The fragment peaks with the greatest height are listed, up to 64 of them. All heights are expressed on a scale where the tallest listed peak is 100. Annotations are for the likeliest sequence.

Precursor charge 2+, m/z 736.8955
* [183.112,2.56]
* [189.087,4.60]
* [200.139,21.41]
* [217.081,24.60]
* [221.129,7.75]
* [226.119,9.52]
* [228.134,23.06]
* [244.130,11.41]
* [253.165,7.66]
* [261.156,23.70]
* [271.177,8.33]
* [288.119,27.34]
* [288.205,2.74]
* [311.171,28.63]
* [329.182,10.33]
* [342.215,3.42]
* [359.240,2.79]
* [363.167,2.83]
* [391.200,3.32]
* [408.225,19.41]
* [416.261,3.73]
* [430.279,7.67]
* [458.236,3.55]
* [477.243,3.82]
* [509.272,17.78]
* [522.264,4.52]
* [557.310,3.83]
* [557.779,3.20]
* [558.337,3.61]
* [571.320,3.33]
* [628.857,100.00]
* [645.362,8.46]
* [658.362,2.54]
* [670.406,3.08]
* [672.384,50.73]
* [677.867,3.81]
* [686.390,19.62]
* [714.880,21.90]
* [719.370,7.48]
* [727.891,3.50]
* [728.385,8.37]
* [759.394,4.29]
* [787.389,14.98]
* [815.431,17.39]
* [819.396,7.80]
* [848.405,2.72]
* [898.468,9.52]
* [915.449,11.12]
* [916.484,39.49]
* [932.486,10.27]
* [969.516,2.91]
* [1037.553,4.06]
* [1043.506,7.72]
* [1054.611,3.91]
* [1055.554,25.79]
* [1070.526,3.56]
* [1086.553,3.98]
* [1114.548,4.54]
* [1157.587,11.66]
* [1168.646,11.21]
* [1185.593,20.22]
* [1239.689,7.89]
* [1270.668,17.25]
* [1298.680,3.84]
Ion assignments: 189.087: a2; 217.081: b2; 271.177: y2-NH3; 288.119: b3; 288.205: y2; 342.215: y3-NH3; 359.240: y3; 408.225: y7^2+; 430.279: y4; 458.236: b8^2+; 522.264: b9^2+; 557.310: b5; 557.779: b10^2+; 558.337: y5; 628.857: y11^2+; 658.362: b6; 677.867: y12-NH3^2+; 686.390: y6; 727.891: parent-H2O^2+; 728.385: parent-NH3^2+; 787.389: b7; 815.431: y7; 898.468: y8-H2O; 915.449: b8; 916.484: y8; 1043.506: b9; 1055.554: y9-NH3; 1086.553: a10; 1114.548: b10; 1157.587: a11; 1168.646: y10-NH3; 1185.593: b11; 1239.689: y11-NH3; 1270.668: a12; 1298.680: b12
Candidate: TDALRTEQQAALR (confidence 99%)
Modified residues: none | Molecular formula: C60H105N21O22 | Explained intensity: 60% | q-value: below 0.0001 | Species: Leishmania mexicana | Observed mass: 1471.776 Da | Residues the ladder does not order: T1-D2, L4-R5

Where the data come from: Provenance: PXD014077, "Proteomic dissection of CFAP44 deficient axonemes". The origin of the sample is Leishmania mexicana MHOM/GT/2001/U1103. Sample details: strain: MHOM/GT/2001/U1103 Cas9 T7; material: flagellar skeletons (axonemes) of promastigotes; genotype: parental (Cas9 T7); extract: detergent- and salt-insoluble flagellar skeleton fraction. Digestion enzyme: trypsin. Instrument used: Q Exactive. Fragmentation used: HCD.